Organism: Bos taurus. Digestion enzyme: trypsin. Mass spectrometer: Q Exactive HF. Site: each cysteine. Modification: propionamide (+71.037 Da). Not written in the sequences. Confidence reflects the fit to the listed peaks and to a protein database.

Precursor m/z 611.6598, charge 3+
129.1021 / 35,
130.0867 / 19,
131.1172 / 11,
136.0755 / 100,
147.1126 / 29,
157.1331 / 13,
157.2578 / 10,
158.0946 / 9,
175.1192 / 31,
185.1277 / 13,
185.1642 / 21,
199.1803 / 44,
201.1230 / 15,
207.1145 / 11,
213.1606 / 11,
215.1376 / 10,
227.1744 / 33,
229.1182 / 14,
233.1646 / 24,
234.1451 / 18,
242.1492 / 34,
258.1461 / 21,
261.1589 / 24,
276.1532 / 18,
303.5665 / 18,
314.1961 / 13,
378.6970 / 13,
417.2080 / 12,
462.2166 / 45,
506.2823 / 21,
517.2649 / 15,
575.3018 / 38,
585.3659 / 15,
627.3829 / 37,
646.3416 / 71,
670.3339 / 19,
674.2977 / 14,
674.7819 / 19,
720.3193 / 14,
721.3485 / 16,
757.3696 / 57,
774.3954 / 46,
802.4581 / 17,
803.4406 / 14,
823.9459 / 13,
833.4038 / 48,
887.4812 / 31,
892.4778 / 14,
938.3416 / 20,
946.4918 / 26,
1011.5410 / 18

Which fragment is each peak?
ion	m/z
y1-H2O	129.1021
y1-NH3	130.0867
imm. Y	136.0755
y1	147.1126
internal-AI-CO	157.1331
internal-AI	185.1277
internal-LI-CO	199.1803
internal-EV-CO	201.1230
internal-LI	227.1744
internal-EV	229.1182
b2	242.1492
y2-H2O	258.1461
y2	276.1532
y7-H2O++	378.6970
y4	462.2166
y5	575.3018
y6	646.3416
b6	670.3339
y7-NH3	757.3696
y7	774.3954
b7	833.4038
y8	887.4812
b8	946.4918

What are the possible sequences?
- IQEEVAYLIQAIGEEK (99%)

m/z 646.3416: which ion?
m/z 646.3416 represents y6, namely the last 6 residues (AIGEEK), charge 1+.

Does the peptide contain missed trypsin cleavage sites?
Zero missed sites.

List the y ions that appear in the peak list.
y1, y2, y4, y5, y6, y7 and y8.

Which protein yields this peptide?
Cytochrome P450 2J2 (LOC530929, E1BFL1), residues 159 to 174.